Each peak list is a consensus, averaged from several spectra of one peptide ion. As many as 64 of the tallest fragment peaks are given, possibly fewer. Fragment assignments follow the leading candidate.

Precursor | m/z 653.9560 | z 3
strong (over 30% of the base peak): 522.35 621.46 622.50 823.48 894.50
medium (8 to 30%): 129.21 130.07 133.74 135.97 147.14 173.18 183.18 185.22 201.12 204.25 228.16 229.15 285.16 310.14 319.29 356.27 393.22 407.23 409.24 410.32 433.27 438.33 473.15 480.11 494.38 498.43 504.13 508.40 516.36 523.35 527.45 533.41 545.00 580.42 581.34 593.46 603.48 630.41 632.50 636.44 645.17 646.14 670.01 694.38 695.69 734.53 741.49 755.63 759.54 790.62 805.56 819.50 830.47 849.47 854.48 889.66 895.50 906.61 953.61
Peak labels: 129.21 (y1-H2O); 147.14 (y1); 204.25 (y2); 310.14 (b3); 319.29 (y3); 409.24 (b4); 410.32 (b4 iso1); 433.27 (y4); 494.38 (a5); 522.35 (b5); 523.35 (b5 iso1); 580.42 (y5); 593.46 (a6); 621.46 (b6); 622.50 (b6 iso1); 694.38 (y6); 734.53 (b7); 823.48 (y7); 849.47 (b8); 894.50 (y8); 895.50 (y8 iso1); 906.61 (b9)
First choice: HGDVLVLDGC(+57.02)AENM(+15.99)NDGK (near certain, 99%)
Mods: carbamidomethylation on C10 and oxidation on M14; Bonds covered: 15 of 17; Order taken from the database: H1-D3

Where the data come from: organism=Zea mays. Fragmentation was carried out by HCD. Fragment masses are of low resolution, good to about 0.5 m/z.